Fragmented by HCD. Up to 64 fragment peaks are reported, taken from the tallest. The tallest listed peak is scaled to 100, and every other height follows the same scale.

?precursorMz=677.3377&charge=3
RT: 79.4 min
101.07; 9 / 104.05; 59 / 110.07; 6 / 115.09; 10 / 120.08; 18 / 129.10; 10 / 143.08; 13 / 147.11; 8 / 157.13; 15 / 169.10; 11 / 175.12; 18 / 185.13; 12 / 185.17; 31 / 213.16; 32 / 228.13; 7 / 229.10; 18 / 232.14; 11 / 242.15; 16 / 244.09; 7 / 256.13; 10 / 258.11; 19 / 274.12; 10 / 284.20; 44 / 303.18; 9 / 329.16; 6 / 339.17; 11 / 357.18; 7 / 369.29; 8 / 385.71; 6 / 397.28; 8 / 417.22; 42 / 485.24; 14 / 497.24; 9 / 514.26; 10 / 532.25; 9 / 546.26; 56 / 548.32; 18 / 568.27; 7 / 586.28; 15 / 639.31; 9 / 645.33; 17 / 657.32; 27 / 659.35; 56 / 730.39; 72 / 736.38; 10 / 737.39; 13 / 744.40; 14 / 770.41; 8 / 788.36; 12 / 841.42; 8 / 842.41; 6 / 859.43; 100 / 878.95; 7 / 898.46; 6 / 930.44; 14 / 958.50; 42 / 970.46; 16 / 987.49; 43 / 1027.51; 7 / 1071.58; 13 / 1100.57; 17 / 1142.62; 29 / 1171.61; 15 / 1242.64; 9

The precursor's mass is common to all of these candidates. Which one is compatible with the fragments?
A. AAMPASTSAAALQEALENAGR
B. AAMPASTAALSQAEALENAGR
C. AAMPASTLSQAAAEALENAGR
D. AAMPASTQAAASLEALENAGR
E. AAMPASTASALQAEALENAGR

Best fit: A
Matched b and y ions by option: 17 for A, 11 for B, 11 for C, 11 for D and 14 for E.

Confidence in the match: high, 99%
Explained peaks:
y8	859.43
y7	730.39
imm(M)	104.05
y5	546.26
y6	659.35
y9	987.49
y4	417.22
int(QE)	258.11
y1	175.12
int(MP)	229.10
y10	1100.57
y9-NH3	970.46
int(LQ)	242.15
y11	1171.61
int(AL-CO)	157.13
y9-H2O++	485.24
b11	930.44
b2	143.08
int(AL)	185.13
b9	788.36
y2	232.14
int(PA)	169.10
int(LEN-H2O)	339.17
a2	115.09
int(PAS)	256.13
b3	274.12
y12	1242.64
y3	303.18
imm(Q)	101.07
y8-H2O	841.42
int(LEN)	357.18
int(EN)	244.09
y18++	878.95
y8-NH3	842.41